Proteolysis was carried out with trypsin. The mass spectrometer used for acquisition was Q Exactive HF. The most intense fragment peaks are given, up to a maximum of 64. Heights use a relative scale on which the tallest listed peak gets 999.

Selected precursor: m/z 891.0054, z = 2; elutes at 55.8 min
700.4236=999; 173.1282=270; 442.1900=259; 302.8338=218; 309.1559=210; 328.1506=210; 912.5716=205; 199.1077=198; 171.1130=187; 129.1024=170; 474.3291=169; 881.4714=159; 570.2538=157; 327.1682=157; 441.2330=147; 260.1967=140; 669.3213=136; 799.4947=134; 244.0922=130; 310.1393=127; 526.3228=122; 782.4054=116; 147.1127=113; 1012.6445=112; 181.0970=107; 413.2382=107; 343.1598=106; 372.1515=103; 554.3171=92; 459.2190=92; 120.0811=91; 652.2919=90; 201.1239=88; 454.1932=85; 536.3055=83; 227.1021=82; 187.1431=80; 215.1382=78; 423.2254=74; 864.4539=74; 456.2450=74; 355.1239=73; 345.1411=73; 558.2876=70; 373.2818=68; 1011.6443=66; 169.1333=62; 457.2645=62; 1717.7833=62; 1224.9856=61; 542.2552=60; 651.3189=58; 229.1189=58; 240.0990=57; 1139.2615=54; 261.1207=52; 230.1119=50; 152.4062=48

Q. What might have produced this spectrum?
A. TVPTQDQVLVPETLLK
Estimated confidence: 99%

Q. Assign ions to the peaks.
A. 129.1024: y1-H2O | 147.1127: y1 | 173.1282: a2 | 201.1239: b2 | 260.1967: y2 | 309.1559: internal PTQ-H2O | 310.1393: internal PET-H2O | 327.1682: internal PTQ | 328.1506: internal PET | 343.1598: internal DQV | 345.1411: internal TQD | 372.1515: internal QDQ | 373.2818: y3 | 441.2330: internal PETL | 442.1900: internal PTQD | 456.2450: internal DQVL | 457.2645: internal ETLL | 474.3291: y4 | 554.3171: internal PETLL | 570.2538: internal PTQDQ | 669.3213: internal PTQDQV | 700.4236: y6 | 799.4947: y7 | 912.5716: y8 | 1011.6443: y9